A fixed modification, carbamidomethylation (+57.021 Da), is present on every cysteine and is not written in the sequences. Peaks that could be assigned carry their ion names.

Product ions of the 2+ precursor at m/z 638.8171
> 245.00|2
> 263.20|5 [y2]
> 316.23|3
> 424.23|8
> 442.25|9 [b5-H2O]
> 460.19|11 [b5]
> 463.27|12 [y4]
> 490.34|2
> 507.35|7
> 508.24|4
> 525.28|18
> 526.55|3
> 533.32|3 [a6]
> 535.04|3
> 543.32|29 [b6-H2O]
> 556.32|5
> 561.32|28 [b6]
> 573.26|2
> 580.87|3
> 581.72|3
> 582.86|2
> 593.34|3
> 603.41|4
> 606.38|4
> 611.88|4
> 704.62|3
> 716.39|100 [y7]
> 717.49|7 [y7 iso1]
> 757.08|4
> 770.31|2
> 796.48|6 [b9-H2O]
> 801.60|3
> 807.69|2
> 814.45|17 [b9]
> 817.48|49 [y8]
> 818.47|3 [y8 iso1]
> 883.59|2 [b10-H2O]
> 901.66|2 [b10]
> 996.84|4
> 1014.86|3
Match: ATSSLTPGVSLDE
Assignment confidence: 90%
Chemical formula: C53H89N13O23
Theoretical neutral mass: 1275.6194 Da
Share of listed intensity explained: 74%
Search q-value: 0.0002
Order not fixed by the main ion series: A1-L5, P7-V9, D12-E13

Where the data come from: Taxonomy: Schizosaccharomyces pombe OY26. The sample: strain: oy26; material: whole cell lysate; extract: in-gel digest with GluC. Enzymatic digestion was performed using Glu-C. MS instrument: LTQ Orbitrap Elite | fragmentation: CID. MS2 resolution: low (0.5 m/z tolerance).